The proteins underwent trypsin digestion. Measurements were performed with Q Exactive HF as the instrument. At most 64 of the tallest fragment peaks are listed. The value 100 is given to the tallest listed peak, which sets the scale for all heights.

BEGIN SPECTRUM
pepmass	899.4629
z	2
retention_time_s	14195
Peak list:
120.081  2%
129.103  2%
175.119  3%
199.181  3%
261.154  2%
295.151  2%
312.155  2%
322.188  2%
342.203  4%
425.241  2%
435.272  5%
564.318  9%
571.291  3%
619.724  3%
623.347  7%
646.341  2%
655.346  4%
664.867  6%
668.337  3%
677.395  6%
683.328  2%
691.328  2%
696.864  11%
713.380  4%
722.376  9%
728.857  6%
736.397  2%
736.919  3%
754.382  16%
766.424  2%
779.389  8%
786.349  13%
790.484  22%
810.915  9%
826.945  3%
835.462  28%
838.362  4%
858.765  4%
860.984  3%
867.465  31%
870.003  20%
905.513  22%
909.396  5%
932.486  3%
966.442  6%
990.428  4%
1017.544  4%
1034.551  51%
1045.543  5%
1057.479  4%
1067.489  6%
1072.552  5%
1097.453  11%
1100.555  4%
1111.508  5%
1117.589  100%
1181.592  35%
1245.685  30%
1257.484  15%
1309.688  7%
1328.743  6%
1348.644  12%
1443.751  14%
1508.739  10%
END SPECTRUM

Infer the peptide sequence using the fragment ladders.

From precursor m/z 899.4629 and charge 2+, the neutral mass comes to 1796.911 Da.

y series | from C-terminus | start H2O + H+ (19.018):
y1 175.119: +156.101 = R
y2 322.188: +147.069 = F
y3 435.272: +113.084 = L/I
y4 564.318: +129.046 = E
y5 677.395: +113.077 = L/I
y6 790.484: +113.089 = L/I
y7 905.513: +115.029 = D
y8 1034.551: +129.038 = E
y9 1181.592: +147.041 = M(+15.99)
y10 1309.688: +128.096 = K
Step from the last y ion to MH+: 488.23 = an unresolved gap

Partial sequence: [gap 488.23]KM(ox)EDLLELFR. L stands for leucine or isoleucine, which have the same mass.

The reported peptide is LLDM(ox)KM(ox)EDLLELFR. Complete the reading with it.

- LLDM(ox): calculated 488.230, observed 488.23
Its calculated mass is 1796.905 Da, and the precursor gives 1796.911.

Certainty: 0.99
Fragment matches: 1117.589 = y9-64; 1034.551 = y8; 1181.592 = y9; 867.465 = prec-64^2; 1245.685 = y10-64; 905.513 = y7; 790.484 = y6; 564.318 = y4; 1309.688 = y10; 623.347 = y10-64^2; 677.395 = y5; 435.272 = y3; 342.203 = b3; 655.346 = y10^2; 990.428 = b8-18; 175.119 = y1; 199.181 = a2; 322.188 = y2; 425.241 = b4-64; 646.341 = y10-18^2; 120.081 = immonium F